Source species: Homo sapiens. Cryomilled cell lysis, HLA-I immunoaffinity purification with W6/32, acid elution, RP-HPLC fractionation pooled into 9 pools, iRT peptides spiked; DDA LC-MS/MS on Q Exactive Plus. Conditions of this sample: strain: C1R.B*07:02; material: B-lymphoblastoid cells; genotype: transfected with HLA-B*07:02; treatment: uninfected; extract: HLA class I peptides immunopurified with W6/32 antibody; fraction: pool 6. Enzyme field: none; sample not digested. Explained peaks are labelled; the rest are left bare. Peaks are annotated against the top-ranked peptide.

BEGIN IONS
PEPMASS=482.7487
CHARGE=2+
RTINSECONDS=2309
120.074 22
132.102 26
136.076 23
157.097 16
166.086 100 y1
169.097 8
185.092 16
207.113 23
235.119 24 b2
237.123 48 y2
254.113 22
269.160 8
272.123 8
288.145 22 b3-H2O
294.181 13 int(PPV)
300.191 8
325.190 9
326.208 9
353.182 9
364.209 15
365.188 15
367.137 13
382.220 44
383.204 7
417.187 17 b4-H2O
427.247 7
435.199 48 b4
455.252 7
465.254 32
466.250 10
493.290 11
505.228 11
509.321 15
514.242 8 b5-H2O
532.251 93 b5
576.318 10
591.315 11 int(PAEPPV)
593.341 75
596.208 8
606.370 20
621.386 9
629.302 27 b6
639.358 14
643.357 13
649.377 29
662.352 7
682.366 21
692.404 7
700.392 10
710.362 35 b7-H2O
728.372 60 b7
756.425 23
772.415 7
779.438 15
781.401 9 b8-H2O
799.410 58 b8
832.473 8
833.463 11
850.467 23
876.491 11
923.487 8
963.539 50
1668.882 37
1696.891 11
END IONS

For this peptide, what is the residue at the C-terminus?
Phenylalanine, i.e. F.

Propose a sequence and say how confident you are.
HPAEPPVAF (99%)
Likely also present: SPSVPLNHL (2+, m/z 482.27): 132.102: y1; 185.092: b2; 269.160: y2; 272.123: b3; 383.204: y3; 593.341: y5; 779.438: y7; 876.491: y8